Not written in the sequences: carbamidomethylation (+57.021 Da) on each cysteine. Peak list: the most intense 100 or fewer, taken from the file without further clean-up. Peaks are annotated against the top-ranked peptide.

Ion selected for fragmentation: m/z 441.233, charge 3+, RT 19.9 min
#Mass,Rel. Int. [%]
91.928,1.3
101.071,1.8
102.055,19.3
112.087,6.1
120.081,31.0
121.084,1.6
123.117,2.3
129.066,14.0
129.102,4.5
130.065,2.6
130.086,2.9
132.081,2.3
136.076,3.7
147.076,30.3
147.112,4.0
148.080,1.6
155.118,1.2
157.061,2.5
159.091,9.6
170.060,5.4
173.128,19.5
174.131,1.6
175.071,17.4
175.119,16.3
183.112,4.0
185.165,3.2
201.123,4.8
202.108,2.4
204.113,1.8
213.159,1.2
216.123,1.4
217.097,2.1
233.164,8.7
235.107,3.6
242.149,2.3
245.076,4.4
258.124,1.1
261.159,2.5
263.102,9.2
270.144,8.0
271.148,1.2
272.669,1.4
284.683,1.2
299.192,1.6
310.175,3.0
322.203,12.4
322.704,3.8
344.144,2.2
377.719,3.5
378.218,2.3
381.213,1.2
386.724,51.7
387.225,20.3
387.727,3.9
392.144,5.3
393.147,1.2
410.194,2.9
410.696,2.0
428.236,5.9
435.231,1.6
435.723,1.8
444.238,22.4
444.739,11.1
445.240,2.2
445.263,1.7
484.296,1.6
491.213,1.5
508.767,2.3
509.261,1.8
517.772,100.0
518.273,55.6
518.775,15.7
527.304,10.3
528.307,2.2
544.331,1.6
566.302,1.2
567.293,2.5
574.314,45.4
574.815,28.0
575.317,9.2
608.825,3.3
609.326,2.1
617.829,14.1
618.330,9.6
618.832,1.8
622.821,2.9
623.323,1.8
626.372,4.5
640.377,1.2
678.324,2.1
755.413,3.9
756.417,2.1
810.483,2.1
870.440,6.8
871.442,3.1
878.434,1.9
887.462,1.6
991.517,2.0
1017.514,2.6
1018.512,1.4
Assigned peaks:
- 175.12: y1 +R
- 445.26: y3 +NR
- 544.33: y4 +V
- 272.67: y4²⁺
- 322.20: y5²⁺ +V
- 386.72: y6²⁺ +E
- 887.46: y7 +D
- 444.24: y7²⁺
- 517.77: y8²⁺ +F
- 574.31: y9²⁺ +I
- 617.83: y10²⁺ +S
- 175.07: b2 +SS
- 428.24: y3-NH3
- 527.30: y4-NH3
- 626.37: y5-NH3
- 755.41: y6-NH3
- 377.72: y6-H2O²⁺
- 870.44: y7-NH3
- 435.72: y7-NH3²⁺
- 1017.51: y8-NH3
- 508.77: y8-H2O²⁺
- 509.26: y8-NH3²⁺
- 608.83: y10-H2O²⁺
- 157.06: b2-H2O
- 270.14: b3-H2O
- 147.08: a2
- 173.13: internal SI-CO
- 183.11: internal SI-H2O
- 201.12: internal SI
- 233.16: internal IF-CO
- 235.11: internal FD-CO
- 245.08: internal DE
- 261.16: internal IF
- 263.10: internal FD
- 271.15: internal NR
- 344.14: internal DEV
- 392.14: internal FDE
- 491.21: internal FDEV
- 102.06: Imm-E
- 112.09: Imm-R-NH3
- 120.08: Imm-F
- 121.08: Imm-F iso1
- 148.08: a2 iso1
- 174.13: internal SI-CO iso1
- 322.70: y5²⁺ iso1
- 378.22: y6-H2O²⁺ iso1
- 387.23: y6²⁺ iso1
- 387.73: y6²⁺ iso2
- 393.15: internal FDE iso1
- 444.74: y7²⁺ iso1
- 445.24: y7²⁺ iso2
- 518.27: y8²⁺ iso1
- 518.78: y8²⁺ iso2
- 528.31: y4-NH3 iso1
- 574.82: y9²⁺ iso1
- 575.32: y9²⁺ iso2
- 609.33: y10-H2O²⁺ iso1
- 618.33: y10²⁺ iso1
- 618.83: y10²⁺ iso2
- 756.42: y6-NH3 iso1
- 871.44: y7-NH3 iso1
- 1018.51: y8-NH3 iso1
Matches:
- SSIFDEVVNRR (confidence 99%)
Explained intensity: 87%
Backbone bonds with an ion: 9 of 10
Observed mass: 1320.677 Da

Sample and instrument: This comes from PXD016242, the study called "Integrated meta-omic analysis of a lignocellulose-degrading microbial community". Sample details: organism: SEM1b microbial consortium (Ruminiclostridium thermocellum, Coprothermobacter proteolyticus, Methanothermobacter thermautotrophicus and others); material: cells from culture; medium: spruce cellulose medium; time: 18 h. Enzyme: trypsin. Note that the data were acquired on Q Exactive with HCD fragmentation.